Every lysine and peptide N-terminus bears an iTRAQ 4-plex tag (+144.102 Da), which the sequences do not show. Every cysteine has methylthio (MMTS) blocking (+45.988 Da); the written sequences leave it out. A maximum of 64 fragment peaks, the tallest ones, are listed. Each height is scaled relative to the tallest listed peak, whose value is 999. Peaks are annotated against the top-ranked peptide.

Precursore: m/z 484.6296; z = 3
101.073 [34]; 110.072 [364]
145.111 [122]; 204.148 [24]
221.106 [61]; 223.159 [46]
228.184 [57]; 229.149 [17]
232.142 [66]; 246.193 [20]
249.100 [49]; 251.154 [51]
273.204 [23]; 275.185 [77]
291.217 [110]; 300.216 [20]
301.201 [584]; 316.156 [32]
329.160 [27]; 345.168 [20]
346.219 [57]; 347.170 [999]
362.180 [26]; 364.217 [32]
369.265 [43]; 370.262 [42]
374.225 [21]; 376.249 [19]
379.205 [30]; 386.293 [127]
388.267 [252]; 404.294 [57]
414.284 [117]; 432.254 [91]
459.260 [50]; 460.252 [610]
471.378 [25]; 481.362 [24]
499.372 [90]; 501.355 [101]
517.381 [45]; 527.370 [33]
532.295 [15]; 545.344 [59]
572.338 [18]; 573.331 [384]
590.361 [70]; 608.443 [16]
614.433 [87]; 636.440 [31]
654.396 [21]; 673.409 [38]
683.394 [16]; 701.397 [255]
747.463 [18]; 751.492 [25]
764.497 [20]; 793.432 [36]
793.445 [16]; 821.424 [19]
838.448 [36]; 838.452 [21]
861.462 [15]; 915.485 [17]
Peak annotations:
- y2, 388.267
- y3, 501.355
- y4, 614.433
- y5, 751.492
- y5(2+), 376.249
- b1, 232.142
- b2, 347.170
- b3, 460.252
- b4, 573.331
- b5, 701.397
- b6, 838.452
- b2-H2O, 329.160
- b5-H2O, 683.394
- b6-NH3, 821.424
- a1, 204.148
- a3, 432.254
- a4, 545.344
- LQH internal, 379.205
- LLK internal, 499.372
- Imm-H, 110.072
- intact tag, 145.111
Sequences that fit:
1. SDILQHLLKP	0.99
Molecular formula: C61[13C]6H114N16[15N]2O17; Calculated mass: 1450.8751 Da; Precursor error: -5.6 ppm; Cleavages seen: 8 of 9; Protein: CBS domain-containing protein (DN052_16140, A0A2W1KK68); Residues: 142-151; Measured neutral mass: 1450.867 Da

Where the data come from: This one is from Acidithiobacillus ferrooxidans ATCC 53993. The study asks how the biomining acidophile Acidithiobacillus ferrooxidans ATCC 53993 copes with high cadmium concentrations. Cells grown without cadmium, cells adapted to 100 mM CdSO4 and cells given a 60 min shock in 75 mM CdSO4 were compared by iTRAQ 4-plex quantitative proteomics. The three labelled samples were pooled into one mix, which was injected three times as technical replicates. The protease used was trypsin. The peptides were measured on TripleTOF 5600.